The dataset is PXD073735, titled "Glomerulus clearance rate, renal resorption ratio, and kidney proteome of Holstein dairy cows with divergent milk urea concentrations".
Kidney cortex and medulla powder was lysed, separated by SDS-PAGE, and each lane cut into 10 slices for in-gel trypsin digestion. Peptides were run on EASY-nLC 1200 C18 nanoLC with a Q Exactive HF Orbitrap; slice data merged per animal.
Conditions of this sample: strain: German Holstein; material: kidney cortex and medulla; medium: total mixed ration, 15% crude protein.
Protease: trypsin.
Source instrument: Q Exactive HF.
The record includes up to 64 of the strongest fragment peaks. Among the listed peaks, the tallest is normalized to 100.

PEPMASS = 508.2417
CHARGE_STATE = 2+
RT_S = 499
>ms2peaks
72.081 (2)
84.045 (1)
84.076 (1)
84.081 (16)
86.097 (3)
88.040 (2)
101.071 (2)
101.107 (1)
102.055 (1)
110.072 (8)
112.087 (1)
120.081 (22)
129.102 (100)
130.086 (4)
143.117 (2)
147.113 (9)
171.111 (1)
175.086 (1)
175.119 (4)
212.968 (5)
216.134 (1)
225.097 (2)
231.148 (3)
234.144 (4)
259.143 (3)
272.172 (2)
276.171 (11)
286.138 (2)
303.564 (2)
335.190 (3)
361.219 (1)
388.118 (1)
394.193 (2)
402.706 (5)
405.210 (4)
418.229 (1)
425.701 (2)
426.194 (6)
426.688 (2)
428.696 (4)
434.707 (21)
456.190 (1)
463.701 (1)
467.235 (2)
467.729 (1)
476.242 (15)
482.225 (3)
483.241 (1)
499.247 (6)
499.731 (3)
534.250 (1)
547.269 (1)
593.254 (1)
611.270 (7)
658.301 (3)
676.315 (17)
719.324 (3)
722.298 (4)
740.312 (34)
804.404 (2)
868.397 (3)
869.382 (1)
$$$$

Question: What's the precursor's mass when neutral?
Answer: The neutral mass is 1014.469 Da, from (m/z − 1.00728) × 2.

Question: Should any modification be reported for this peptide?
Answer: Yes: oxidation on M5.

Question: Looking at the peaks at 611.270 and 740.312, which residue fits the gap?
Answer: The gap amounts to 129.042; the matching residue is glutamate (E) at residue mass 129.043.

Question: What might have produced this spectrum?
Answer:
  FKEEM[+15.9949]TSK 0.99

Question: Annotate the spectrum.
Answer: 84.045 -> E-H2O immonium, 84.081 -> K-NH3 immonium, 101.107 -> K immonium, 102.055 -> E immonium, 120.081 -> F immonium, 129.102 -> y1-H2O, 130.086 -> y1-NH3, 147.113 -> y1, 216.134 -> y2-H2O, 234.144 -> y2, 259.143 -> b2-NH3, 276.171 -> b2, 335.190 -> y3, 402.706 -> y7-CH4SO++, 405.210 -> b3, 418.229 -> y4-CH4SO, 425.701 -> y7-H2O++, 426.194 -> y7-NH3++, 434.707 -> y7++, 476.242 -> p-CH4SO++, 482.225 -> y4, 499.731 -> p-NH3++, 534.250 -> b4, 547.269 -> y5-CH4SO, 593.254 -> y5-H2O, 611.270 -> y5, 676.315 -> y6-CH4SO, 722.298 -> y6-H2O, 740.312 -> y6, 804.404 -> y7-CH4SO, 868.397 -> y7, 869.382 -> b7

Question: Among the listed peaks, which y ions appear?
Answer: y1, y2, y3, y4, y5, y6 and y7.

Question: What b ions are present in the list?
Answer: b2, b3, b4 and b7.